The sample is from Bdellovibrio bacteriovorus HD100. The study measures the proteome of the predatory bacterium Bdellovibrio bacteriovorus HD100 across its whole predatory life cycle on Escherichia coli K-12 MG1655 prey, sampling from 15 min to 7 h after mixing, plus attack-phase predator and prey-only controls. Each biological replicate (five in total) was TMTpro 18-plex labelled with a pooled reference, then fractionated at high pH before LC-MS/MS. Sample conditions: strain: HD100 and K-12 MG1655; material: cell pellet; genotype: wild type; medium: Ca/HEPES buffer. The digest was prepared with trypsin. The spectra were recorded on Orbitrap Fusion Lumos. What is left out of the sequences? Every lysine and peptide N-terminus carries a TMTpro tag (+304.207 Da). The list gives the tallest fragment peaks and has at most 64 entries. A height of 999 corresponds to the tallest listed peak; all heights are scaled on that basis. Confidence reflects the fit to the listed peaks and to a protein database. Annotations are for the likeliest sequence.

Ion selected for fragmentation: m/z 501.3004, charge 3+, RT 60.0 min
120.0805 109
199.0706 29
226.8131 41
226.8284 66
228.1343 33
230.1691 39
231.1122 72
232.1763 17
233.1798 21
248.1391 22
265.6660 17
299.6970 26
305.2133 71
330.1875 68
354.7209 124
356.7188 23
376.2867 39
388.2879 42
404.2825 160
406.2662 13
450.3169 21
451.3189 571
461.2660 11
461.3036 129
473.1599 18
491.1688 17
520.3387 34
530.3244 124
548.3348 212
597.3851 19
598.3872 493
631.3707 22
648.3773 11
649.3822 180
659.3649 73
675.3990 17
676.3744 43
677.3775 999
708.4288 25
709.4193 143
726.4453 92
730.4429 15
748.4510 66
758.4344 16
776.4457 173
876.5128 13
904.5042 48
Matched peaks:
mz,ion
120.0805,imm(F)
228.1343,int. VQ
299.6970,y2^2+
305.2133,whole tag
376.2867,a1
404.2825,b1
451.3189,y1
461.3036,b2
520.3387,a3
530.3244,b3-18
548.3348,b3
598.3872,y2
649.3822,a4
659.3649,b4-18
677.3775,b4
709.4193,y3-17
726.4453,y3
748.4510,a5
758.4344,b5-18
776.4457,b5
876.5128,a6
904.5042,b6
Top hit: VGSEVQFK
Conf.: 99%
Molecular formula: C56[13C]14H114N12[15N]4O19 | Error: -0.2 ppm | Explained intensity: 82% | Cleavages seen: 7 of 7 | Taxon: Bdellovibrio bacteriovorus | Observed mass: 1500.879 Da | Residues whose order the peaks leave open: none